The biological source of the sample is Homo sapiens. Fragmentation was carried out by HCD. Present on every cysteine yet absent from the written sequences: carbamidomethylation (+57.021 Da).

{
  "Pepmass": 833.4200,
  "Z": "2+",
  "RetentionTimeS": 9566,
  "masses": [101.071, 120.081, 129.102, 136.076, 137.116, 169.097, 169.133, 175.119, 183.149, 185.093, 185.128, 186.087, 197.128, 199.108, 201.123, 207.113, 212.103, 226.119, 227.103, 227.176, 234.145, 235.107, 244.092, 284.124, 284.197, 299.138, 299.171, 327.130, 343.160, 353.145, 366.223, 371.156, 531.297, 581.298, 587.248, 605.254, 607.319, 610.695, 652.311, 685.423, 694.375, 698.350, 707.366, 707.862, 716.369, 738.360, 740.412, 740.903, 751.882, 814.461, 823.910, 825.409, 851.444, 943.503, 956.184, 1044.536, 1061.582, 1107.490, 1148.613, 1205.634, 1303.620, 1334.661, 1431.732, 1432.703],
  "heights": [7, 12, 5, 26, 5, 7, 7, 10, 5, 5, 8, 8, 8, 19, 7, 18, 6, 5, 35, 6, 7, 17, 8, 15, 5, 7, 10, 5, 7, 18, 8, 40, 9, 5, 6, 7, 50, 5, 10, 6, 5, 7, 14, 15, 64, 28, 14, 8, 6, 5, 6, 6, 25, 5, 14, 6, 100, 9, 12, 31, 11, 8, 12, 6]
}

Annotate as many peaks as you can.
175.119 = y1 +R, 607.319 = y5, 738.360 = y6 +M, 851.444 = y7 +L, 1061.582 = y9 +PI, 531.297 = y9++, 1148.613 = y10 +S, 1205.634 = y11 +G, 1431.732 = y13 +PE, 716.369 = y13++, 751.882 = y14++ +A, 235.107 = b2 +YA, 605.254 = b6, 707.366 = y13-H2O++, 707.862 = y13-NH3++, 587.248 = b6-H2O, 207.113 = a2, 169.097 = internal AP, 185.093 = internal SP, 199.108 = internal PE-CO, 227.103 = internal PE, 227.176 = internal IL, 284.124 = internal PEG, 371.156 = internal PEGS, 136.076 = immonium Y

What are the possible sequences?
YAPEGSPILMPAYTR - very high

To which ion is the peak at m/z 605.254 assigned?
Ion b6 is the peak at m/z 605.254: the first 6 residues (YAPEGS), charge 1+.

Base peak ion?
Ion y9 is the peak at m/z 1061.582: the last 9 residues (PILMPAYTR), charge 1+.

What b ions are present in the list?
b2 and b6.

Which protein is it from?
Oxaloacetate tautomerase FAHD1, mitochondrial (FAHD1, Q6P587), residues 49 to 63.